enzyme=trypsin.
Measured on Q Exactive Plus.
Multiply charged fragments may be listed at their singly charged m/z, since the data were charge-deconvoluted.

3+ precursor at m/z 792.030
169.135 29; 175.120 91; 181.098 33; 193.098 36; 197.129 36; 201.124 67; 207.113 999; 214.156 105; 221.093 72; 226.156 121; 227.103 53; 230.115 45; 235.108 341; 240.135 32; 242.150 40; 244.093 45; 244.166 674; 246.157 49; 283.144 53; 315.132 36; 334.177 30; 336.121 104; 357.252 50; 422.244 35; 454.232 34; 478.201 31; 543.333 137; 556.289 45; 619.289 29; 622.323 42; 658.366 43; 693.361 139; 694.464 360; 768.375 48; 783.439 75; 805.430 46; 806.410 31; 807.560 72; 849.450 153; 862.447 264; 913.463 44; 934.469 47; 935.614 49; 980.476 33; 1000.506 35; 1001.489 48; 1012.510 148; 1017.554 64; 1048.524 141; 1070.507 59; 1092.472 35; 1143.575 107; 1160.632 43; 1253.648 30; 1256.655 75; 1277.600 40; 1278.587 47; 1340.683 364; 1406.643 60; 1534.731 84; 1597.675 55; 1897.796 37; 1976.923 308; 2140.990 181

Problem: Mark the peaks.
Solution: y2 +PK 244.166 | y3 +L 357.252 | y4 +W 543.333 | y5 +D 658.366 | y6 +F 805.430 | y7 +G 862.447 | y8 +W 1048.524 | y10 +ND 1277.600 | y11 +E 1406.643 | y12 +K 1534.731 | y17 1976.923 | y18²⁺ +Y 1070.507 | b2 +SF 235.108 | y2-H2O 226.156 | a2 207.113 | internal-YG-CO 193.098 | internal-YG 221.093 | internal-EN 244.093 | internal-GDAA 315.132 | internal-YGD 336.121

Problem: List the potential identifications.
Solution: {"SFYGDAAQKENDWGFDWLPK": "99%"}

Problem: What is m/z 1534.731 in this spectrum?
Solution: The peak at m/z 1534.731 is assigned to y12, which represents the last 12 residues (KENDWGFDWLPK), charge 1+.